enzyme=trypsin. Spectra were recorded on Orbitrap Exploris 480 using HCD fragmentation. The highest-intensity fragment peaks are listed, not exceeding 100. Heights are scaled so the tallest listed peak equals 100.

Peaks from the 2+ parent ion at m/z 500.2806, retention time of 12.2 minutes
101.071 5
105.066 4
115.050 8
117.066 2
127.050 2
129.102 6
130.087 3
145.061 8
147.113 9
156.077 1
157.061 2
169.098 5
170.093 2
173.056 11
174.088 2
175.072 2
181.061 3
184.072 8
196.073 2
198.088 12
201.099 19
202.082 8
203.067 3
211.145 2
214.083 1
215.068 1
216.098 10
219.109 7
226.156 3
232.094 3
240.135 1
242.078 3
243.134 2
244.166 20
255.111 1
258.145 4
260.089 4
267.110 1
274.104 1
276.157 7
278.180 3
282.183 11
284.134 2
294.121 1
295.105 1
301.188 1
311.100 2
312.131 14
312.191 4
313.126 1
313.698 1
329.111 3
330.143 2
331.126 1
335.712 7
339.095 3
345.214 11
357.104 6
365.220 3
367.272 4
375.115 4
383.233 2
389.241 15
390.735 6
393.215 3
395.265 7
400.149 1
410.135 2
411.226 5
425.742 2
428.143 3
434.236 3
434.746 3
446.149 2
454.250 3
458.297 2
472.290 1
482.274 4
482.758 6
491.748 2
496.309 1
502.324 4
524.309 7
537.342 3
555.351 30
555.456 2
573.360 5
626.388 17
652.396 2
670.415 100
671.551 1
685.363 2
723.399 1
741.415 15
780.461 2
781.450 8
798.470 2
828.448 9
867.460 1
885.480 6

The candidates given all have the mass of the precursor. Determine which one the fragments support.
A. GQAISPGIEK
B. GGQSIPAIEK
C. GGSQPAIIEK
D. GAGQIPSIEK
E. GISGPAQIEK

GGSQPAIIEK, option C. Counting the matched b and y ions gives 3 for A, 7 for B, 11 for C, 3 for D and 4 for E.

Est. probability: 0.99
Interpreted peaks: y1 = 147.113 | y2 = 276.157 | y3 = 389.241 | y4 = 502.324 | y5 = 573.360 | y6 = 670.415 | y6++ = 335.712 | y7 = 798.470 | b2 = 115.050 | b3 = 202.082 | b4 = 330.143 | y1-H2O = 129.102 | y1-NH3 = 130.087 | y2-H2O = 258.145 | y5-H2O = 555.351 | y5-H2O++ = 278.180 | y7-H2O = 780.461 | y7-NH3 = 781.450 | y7-H2O++ = 390.735 | y8-NH3++ = 434.746 | b3-H2O = 184.072 | b4-H2O = 312.131 | a3 = 174.088 | internal GS-CO = 117.066 | internal GS-H2O = 127.050 | internal GS = 145.061 | internal PA = 169.098 | internal SQ-H2O = 198.088 | internal SQ = 216.098 | internal IE = 243.134 | internal PAI = 282.183 | internal PAII = 395.265 | internal PAIIE = 524.309 | immonium Q = 101.071